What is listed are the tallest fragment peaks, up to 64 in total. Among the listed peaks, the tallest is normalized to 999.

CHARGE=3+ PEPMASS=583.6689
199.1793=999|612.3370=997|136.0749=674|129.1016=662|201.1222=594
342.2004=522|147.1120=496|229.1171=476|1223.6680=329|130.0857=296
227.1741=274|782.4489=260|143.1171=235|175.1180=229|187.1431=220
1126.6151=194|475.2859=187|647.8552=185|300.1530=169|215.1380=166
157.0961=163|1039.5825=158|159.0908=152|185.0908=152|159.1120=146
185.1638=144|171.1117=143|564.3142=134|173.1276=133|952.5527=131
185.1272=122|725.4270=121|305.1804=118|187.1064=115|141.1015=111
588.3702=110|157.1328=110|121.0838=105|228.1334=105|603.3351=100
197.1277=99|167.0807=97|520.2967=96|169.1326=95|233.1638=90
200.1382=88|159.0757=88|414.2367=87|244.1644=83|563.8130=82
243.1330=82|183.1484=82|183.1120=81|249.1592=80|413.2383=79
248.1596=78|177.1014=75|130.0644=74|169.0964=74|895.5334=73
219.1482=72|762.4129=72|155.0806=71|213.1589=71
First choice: LLDLAPSSGLGHLGLGTK
Estimated confidence: 0.99
Elemental formula: C78H133N21O24; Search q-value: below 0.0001; Species: Sparus aurata; Precursor neutral mass: 1747.985 Da
Fragment matches: 147.1120 is y1 | 248.1596 is y2 | 305.1804 is y3 | 475.2859 is y5 | 588.3702 is y6 | 725.4270 is y7 | 782.4489 is y8 | 895.5334 is y9 | 952.5527 is y10 | 1039.5825 is y11 | 520.2967 is y11^2+ | 1126.6151 is y12 | 563.8130 is y12^2+ | 1223.6680 is y13 | 612.3370 is y13^2+ | 647.8552 is y14^2+ | 227.1741 is b2 | 342.2004 is b3 | 129.1016 is y1-18 | 130.0857 is y1-17 | 201.1222 is y4-17^2+ | 603.3351 is y13-18^2+ | 199.1793 is a2 | 141.1015 is internal AP-28 | 143.1171 is internal GL-28 | 157.0961 is internal PS-28 | 157.1328 is internal LA-28 | 159.0757 is internal GT | 167.0807 is internal PS-18 | 169.0964 is internal AP | 171.1117 is internal GL | 185.0908 is internal PS | 185.1272 is internal LA | 228.1334 is internal GLG | 229.1171 is internal LD | 300.1530 is internal DLA | 413.2383 is internal LDLA

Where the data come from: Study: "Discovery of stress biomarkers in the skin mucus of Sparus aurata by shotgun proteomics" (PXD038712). The sample derives from Sparus aurata. The sample: material: skin mucus; treatment: hypoxia. The proteins underwent trypsin digestion. Acquired on Q Exactive.